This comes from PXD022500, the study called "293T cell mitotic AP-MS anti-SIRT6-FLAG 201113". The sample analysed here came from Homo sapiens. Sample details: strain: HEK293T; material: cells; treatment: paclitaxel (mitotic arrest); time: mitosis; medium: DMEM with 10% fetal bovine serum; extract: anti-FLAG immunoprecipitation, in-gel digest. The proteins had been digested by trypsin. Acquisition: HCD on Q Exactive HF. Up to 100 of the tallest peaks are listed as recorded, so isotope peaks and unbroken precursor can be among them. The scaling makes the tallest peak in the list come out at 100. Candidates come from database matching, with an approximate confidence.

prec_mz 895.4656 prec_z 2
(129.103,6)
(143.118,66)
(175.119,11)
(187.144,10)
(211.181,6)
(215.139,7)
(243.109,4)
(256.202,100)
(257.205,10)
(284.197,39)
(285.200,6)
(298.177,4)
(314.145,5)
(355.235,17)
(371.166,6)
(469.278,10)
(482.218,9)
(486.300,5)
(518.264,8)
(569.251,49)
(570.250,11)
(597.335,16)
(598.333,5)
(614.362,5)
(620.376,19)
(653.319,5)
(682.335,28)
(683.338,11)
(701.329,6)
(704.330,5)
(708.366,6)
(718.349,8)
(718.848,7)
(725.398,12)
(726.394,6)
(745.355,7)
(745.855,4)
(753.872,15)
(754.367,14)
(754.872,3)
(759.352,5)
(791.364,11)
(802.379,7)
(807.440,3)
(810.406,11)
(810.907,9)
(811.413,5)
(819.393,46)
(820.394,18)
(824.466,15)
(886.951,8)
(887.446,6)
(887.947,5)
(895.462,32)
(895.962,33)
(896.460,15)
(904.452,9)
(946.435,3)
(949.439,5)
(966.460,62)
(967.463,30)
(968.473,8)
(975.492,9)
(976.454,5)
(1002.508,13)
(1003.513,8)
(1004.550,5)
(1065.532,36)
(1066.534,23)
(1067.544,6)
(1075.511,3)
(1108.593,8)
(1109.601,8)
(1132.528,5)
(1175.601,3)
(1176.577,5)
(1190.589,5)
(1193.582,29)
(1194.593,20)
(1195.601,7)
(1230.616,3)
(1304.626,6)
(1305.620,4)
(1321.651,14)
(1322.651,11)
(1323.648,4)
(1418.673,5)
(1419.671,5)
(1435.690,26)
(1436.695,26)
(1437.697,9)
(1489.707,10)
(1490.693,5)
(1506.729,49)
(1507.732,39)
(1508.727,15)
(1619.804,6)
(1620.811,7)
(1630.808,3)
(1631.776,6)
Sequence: [Carbamidomethyl]-LLANQQVFHISC[Carbamidomethyl]FR
Probability correct: 80%
Other contenders: nothing close
Neutral mass: 1788.917 Da
Peak assignments: [(143.12, "a1+"), (175.12, "y1+"), (243.11, "int NQ"), (256.20, "a2+"), (257.21, "a2+ isotope"), (284.20, "b2+"), (285.20, "b2+ isotope"), (314.15, "int ANQ"), (355.24, "b3+"), (371.17, "int NQQ"), (469.28, "b4+"), (482.22, "y3+"), (569.25, "y4+"), (570.25, "y4+ isotope"), (597.34, "b5+"), (598.33, "b5+ isotope"), (682.34, "y5+"), (683.34, "y5+ isotope"), (708.37, "b6-NH3+"), (718.35, "y11++"), (718.85, "y11++ isotope"), (725.40, "b6+"), (745.36, "y12-NH3++"), (745.86, "y12-NH3++ isotope"), (753.87, "y12++"), (754.37, "y12++ isotope"), (754.87, "y12++ 2nd isotope"), (807.44, "b7-NH3+"), (810.41, "y13++"), (810.91, "y13++ isotope"), (811.41, "y13++ 2nd isotope"), (819.39, "y6+"), (820.39, "y6+ isotope"), (824.47, "b7+"), (886.95, "prec-NH3++"), (887.45, "prec-NH3++ isotope"), (887.95, "prec-NH3++ 2nd isotope"), (895.46, "prec++"), (895.96, "prec++ isotope"), (896.46, "prec++ 2nd isotope"), (949.44, "y7-NH3+"), (966.46, "y7+"), (967.46, "y7+ isotope"), (968.47, "y7+ 2nd isotope"), (1065.53, "y8+"), (1066.53, "y8+ isotope"), (1067.54, "y8+ 2nd isotope"), (1108.59, "b9+"), (1109.60, "b9+ isotope"), (1193.58, "y9+"), (1194.59, "y9+ isotope"), (1195.60, "y9+ 2nd isotope"), (1304.63, "y10-NH3+"), (1305.62, "y10-NH3+ isotope"), (1321.65, "y10+"), (1322.65, "y10+ isotope"), (1323.65, "y10+ 2nd isotope"), (1418.67, "y11-NH3+"), (1419.67, "y11-NH3+ isotope"), (1435.69, "y11+"), (1436.70, "y11+ isotope"), (1437.70, "y11+ 2nd isotope"), (1489.71, "y12-NH3+"), (1506.73, "y12+"), (1507.73, "y12+ isotope"), (1508.73, "y12+ 2nd isotope"), (1619.80, "y13+"), (1620.81, "y13+ isotope")]